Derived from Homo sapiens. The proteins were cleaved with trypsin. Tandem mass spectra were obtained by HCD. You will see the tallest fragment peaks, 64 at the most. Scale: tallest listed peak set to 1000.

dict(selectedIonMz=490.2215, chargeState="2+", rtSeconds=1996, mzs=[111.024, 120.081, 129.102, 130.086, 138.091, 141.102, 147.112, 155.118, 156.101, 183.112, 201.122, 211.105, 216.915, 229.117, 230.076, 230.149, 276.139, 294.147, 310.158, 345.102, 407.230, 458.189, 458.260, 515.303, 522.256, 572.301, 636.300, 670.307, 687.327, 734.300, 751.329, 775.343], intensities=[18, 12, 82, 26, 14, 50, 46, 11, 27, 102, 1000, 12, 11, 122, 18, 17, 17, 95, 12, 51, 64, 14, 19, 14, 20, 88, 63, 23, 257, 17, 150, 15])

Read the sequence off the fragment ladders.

With a charge of 2+, the precursor at m/z 490.2215 amounts to 978.428 Da as a neutral molecule.

y series, read from the C-terminus, beginning at water plus a proton (19.018):
y1 147.112: +128.094 = K
y2 294.147: +147.035 = M(+15.99)
y3 407.230: +113.083 = L/I
y4 522.256: +115.026 = D
y5 636.300: +114.044 = N
y6 751.329: +115.029 = D
How far from the last y ion to MH+? 228.11 = possibly D + L/I, or E + V, or M + P

b series | from N-terminus | start H+ (1.007):
b2 229.117: +228.110 = possibly D + L/I, or E + V, or M + P
b4 458.189: +229.072 = possibly D + N

These steps get as far as <gap 228.110>DNDLM(ox)K, leaving the gaps open. L = Leu or Ile.

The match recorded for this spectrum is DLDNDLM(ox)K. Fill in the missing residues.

- DL: calculated 228.111, observed 228.110
Whole peptide: calculated 978.433 Da, measured 978.428.

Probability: 99%
Annotation:
147.112	y1 +K
294.147	y2 +M(ox)
407.230	y3 +L
522.256	y4 +D
636.300	y5 +N
751.329	y6 +D
229.117	b2 +DL
458.189	b4 +DN
129.102	y1-H2O
130.086	y1-NH3
230.149	y2-CH4SO
458.260	y4-CH4SO
572.301	y5-CH4SO
687.327	y6-CH4SO
734.300	y6-NH3
211.105	b2-H2O
201.122	a2
230.076	int(DN)
345.102	int(DND)